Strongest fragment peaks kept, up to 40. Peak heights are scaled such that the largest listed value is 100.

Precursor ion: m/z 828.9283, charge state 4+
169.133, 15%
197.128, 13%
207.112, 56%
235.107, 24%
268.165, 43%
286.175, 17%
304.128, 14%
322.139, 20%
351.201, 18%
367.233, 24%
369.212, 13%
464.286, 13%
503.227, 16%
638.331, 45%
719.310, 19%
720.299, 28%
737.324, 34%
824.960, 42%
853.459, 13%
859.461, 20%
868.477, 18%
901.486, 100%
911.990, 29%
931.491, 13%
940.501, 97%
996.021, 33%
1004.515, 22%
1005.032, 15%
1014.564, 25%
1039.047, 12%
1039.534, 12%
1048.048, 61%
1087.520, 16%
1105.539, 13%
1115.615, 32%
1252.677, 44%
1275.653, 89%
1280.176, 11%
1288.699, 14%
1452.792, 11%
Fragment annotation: 901.49 [y8], 1014.56 [y9 +L], 1115.62 [y10 +T], 1252.68 [y11 +H], 1452.79 [y13 +TV], 824.96 [y15^2 +PV], 868.48 [y16^2 +S], 911.99 [y17^2 +S], 940.50 [y18^2 +G], 1048.05 [y20^2 +SQ], 1288.70 [y25^2], 859.46 [y25^3], 235.11 [b2 +SF], 322.14 [b3 +S], 737.32 [b7], 1105.54 [b11], 931.49 [y18-H2O^2], 996.02 [y19-NH3^2], 1039.05 [y20-H2O^2], 1039.53 [y20-NH3^2], 1280.18 [y25-NH3^2], 304.13 [b3-H2O], 719.31 [b7-H2O], 720.30 [b7-NH3], 1087.52 [b11-H2O], 207.11 [a2], 169.13 [int. PV-CO], 197.13 [int. PV], 268.17 [int. PVA], 286.18 [int. ATL], 369.21 [int. PVAT]
Top candidate: SFSMGNIPVATLSQGSSPVTVHTLPSGPQLFR - fairly high, 90%
Modifications: none; Molecular formula: C147H234N40O45S; Backbone bonds with an ion: 14 of 31; From protein: Glucocorticoid modulatory element-binding protein 1 (GMEB1, Q9Y692); Organism: Homo sapiens; Residues whose order the peaks leave open: S1-F2, M4-I7, P8-T11, S13-Q14, P18-V19, T20-V21, P25-R32

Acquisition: In terms of species, the sample is from Homo sapiens. Fragmentation method: HCD.